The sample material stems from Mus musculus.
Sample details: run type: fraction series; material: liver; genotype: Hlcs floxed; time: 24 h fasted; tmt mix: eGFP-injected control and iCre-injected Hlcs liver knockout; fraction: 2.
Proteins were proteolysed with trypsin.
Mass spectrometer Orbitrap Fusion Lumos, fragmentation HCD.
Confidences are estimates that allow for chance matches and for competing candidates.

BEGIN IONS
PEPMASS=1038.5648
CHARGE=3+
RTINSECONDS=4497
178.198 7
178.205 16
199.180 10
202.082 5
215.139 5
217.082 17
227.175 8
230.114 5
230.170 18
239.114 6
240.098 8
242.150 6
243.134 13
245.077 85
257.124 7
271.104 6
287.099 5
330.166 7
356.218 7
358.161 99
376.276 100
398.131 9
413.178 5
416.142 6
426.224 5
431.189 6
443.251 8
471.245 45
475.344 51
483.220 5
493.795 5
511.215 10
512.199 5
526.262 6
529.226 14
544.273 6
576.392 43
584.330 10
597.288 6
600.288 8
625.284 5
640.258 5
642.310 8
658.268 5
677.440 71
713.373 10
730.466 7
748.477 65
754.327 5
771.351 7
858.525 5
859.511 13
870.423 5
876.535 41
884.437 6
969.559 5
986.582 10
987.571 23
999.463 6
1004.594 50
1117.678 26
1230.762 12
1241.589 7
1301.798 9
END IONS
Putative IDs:
  DELILEGNDIELVSNSAALIQQATTVK[+229.1629] | 99%
PTMs: a TMT 6/10/11-plex tag on K27 | Chemical formula: C132[13C]4H230N33[15N]O48 | Calculated monoisotopic mass: 3112.6706 Da | Precursor error: +0.6 ppm | Matched intensity: 84% | Neutral mass: 3112.673 Da
Fragment annotation:
- internal LI-CO, 199.180
- internal SN, 202.082
- internal EL-CO, 215.139
- a2, 217.082
- internal LI, 227.175
- internal SAA, 230.114
- intact tag, 230.170
- internal IQ, 242.150
- internal EL, 243.134
- b2, 245.077
- internal QQ, 257.124
- internal GND, 287.099
- a3, 330.166
- internal ELI, 356.218
- b3, 358.161
- y1, 376.276
- internal EGND, 416.142
- a4, 443.251
- b4, 471.245
- y2, 475.344
- y7-H2O(2+), 493.795
- y3, 576.392
- b5, 584.330
- y4, 677.440
- b6, 713.373
- y5-H2O, 730.466
- y5, 748.477
- y6-H2O, 858.525
- y6-NH3, 859.511
- y6, 876.535
- b8, 884.437
- y7-H2O, 986.582
- y7-NH3, 987.571
- b9, 999.463
- y7, 1004.594
- y8, 1117.678
- y9, 1230.762
- b11, 1241.589
- y10, 1301.798